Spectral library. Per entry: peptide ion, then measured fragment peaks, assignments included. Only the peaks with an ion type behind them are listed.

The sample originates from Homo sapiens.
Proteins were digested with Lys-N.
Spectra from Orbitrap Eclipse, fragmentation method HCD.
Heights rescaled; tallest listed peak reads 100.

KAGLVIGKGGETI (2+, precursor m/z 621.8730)
441.3171 = 30.1 a5 / 469.3113 = 44.6 b5 / 582.3962 = 32.6 b6 / 643.3425 = 33.5 y7-H2O / 661.3511 = 100.0 y7 / 774.4344 = 73.9 y8 / 873.5042 = 43.6 y9 / 1010.5910 = 33.4 b11 / 1043.6101 = 40.0 y11 / 1114.6403 = 35.0 y12
Estimated confidence: very high

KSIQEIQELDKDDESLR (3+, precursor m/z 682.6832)
371.1902 = 25.2 int IQE / 619.3021 = 32.2 y5 / 676.6859 = 36.3 parent-H2O+++ / 677.0120 = 71.7 parent-NH3+++ / 699.3978 = 38.2 b6 / 734.3342 = 79.9 y6 / 795.3794 = 40.8 y13++ / 827.4570 = 22.3 b7 / 850.9041 = 51.2 y14-NH3++ / 859.4214 = 67.0 y14++
862.4361 = 33.2 y7 / 915.9519 = 48.1 y15++ / 956.5010 = 28.9 b8 / 959.4670 = 100.0 y16++ / 977.4573 = 81.3 y8 / 1090.5408 = 51.1 y9 / 1219.5933 = 48.0 y10 / 1347.6348 = 30.5 y11 / 1460.7174 = 27.5 y12
Estimated confidence: very high

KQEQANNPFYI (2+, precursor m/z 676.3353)
120.0806 = 22.3 immonium F / 132.1015 = 12.1 y1 / 136.0753 = 100.0 immonium Y / 217.1331 = 22.1 int PF-CO / 245.1282 = 7.5 int PF / 295.1655 = 32.6 y2 / 350.1733 = 9.6 b6++ / 398.6833 = 7.9 b7-NH3++ / 407.1963 = 43.5 b7++ / 447.2103 = 10.6 b8-NH3++
539.2938 = 7.4 y4 / 585.2983 = 8.5 b5 / 699.3391 = 9.9 b6 / 796.3565 = 17.7 b7-NH3 / 813.3823 = 90.4 b7 / 1040.4702 = 9.6 b9-NH3 / 1057.5072 = 34.4 b9
Estimated confidence: very high